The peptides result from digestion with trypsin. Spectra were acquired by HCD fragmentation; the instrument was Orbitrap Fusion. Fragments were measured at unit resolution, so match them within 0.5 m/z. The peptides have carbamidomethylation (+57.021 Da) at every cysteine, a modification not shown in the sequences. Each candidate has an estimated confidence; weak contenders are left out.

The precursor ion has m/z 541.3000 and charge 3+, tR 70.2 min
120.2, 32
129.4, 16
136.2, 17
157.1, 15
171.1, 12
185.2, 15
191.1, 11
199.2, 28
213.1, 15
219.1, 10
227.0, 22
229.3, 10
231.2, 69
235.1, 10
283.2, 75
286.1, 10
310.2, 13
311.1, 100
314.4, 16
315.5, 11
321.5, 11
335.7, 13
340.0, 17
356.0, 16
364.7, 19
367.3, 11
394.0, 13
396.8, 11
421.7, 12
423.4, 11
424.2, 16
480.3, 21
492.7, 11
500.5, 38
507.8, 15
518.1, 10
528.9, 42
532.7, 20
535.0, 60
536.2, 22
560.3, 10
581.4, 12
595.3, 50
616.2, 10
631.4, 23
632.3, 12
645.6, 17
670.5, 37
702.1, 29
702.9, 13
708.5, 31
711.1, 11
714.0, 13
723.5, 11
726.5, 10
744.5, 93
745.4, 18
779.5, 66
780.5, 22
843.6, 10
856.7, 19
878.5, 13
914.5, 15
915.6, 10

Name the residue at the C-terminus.
K (lysine).

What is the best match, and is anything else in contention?
1. KFEPELVAIDGLYK [confident, 99%]

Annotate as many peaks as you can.
m/z 120.2: imm F
m/z 136.2: imm Y
m/z 310.2: y2
m/z 423.4: y3
m/z 480.3: y4
m/z 595.3: y5
m/z 631.4: b5
m/z 632.3: b5 isotope
m/z 708.5: y6
m/z 726.5: b6-H2O
m/z 744.5: b6
m/z 745.4: b6 isotope
m/z 779.5: y7
m/z 780.5: y7 isotope
m/z 914.5: b8
m/z 915.6: b8 isotope

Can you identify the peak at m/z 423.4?
The peak at m/z 423.4 is assigned to y3, which represents the last 3 residues (LYK), charge 1+.

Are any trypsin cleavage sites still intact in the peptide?
1, on the C-terminal side of K1.

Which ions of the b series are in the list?
b5, b6 and b8.